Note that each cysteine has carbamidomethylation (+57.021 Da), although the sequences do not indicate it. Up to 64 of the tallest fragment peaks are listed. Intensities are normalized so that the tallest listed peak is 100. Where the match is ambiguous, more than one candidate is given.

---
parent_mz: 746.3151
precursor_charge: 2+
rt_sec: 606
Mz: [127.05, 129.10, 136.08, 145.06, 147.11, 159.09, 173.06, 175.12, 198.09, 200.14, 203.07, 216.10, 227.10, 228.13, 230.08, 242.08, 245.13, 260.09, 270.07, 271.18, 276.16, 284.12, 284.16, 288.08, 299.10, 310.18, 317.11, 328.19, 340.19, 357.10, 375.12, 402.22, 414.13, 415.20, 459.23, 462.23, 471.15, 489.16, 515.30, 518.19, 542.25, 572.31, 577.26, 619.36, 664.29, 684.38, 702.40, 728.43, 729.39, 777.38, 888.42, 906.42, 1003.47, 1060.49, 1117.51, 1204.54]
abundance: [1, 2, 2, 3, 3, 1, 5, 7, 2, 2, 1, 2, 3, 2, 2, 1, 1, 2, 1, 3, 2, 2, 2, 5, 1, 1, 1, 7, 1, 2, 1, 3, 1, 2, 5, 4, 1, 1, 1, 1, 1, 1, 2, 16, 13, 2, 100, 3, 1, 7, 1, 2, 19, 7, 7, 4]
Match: DGDSGGPELSDWEK - 99%
Chemical formula: C62H90N16O27
Bonds covered: 12 of 13
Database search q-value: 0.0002
Observed mass: 1490.616 Da
What each peak is:
129.10 y1-H2O+
145.06 a2+
147.11 y1+
159.09 imm(W)
173.06 b2+
260.09 a3+
270.07 b3-H2O+
276.16 y2+
284.12 int(GPE)
288.08 b3+
317.11 int(GDSG)
340.19 int(PEL)
357.10 b4-H2O+
375.12 b4+
414.13 b5-H2O+
462.23 y3+
471.15 b6-H2O+
489.16 b6+
518.19 int(SDWE)
577.26 y4+
664.29 y5+
777.38 y6+
888.42 y7-H2O+
906.42 y7+
1003.47 y8+
1060.49 y9+
1117.51 y10+
1204.54 y11+

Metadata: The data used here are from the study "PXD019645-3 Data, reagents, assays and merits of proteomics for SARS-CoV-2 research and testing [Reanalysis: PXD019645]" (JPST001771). Recorded for this sample: material: cells. Enzyme used for proteolysis: trypsin. For these measurements the instrument was Orbitrap Fusion Lumos.